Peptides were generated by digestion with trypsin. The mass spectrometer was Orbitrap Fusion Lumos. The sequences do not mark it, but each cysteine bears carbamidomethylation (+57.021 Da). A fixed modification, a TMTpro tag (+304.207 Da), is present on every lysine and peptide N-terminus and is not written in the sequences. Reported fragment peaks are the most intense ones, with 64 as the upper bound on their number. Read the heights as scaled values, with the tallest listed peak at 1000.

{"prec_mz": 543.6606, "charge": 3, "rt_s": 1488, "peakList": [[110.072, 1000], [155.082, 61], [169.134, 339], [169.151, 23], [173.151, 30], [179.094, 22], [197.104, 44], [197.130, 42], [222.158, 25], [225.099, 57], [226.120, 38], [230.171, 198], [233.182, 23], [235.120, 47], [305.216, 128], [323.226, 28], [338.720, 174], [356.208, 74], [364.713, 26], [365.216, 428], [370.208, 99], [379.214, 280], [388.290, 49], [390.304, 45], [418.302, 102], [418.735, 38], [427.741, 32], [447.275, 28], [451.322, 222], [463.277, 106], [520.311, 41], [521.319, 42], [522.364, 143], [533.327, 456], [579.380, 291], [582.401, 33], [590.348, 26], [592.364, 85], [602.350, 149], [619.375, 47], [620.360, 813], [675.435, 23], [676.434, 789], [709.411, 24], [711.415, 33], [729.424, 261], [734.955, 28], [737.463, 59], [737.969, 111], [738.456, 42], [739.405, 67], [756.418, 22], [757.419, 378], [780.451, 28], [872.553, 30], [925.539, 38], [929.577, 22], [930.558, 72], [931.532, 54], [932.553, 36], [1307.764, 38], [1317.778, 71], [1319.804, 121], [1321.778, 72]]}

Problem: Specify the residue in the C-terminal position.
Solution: Lysine (K)

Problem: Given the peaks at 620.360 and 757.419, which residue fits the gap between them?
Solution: Difference 137.059, in line with histidine (H) (residue mass 137.059).

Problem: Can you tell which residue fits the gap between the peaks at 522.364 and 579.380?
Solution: gap=57.016; residue=glycine (G); residue mass=57.021

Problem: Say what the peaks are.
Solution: 451.32: y1 +K, 522.36: y2 +A, 579.38: y3 +G, 676.43: y4 +P, 338.72: y4^2, 872.55: y6 +PV, 418.30: b1 +I, 533.33: b2 +D, 620.36: b3 +S, 757.42: b4 +H, 379.21: b4^2, 427.74: b5^2 +P, 602.35: b3-18, 739.41: b4-18, 370.21: b4-18^2, 418.74: b5-18^2, 390.30: a1, 592.36: a3, 729.42: a4, 155.08: int PG, 169.13: int PV-28, 197.10: int SH-28, 197.13: int PV, 225.10: int SH, 226.12: int PGA, 235.12: int HP, 110.07: imm(H), 305.22: cleaved tag

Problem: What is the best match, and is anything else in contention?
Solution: IDSHPVPGAK
Match probability: 99%

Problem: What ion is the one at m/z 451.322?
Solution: The peak at m/z 451.322 is the ion y1, which here means the last residue (K), charge 1+.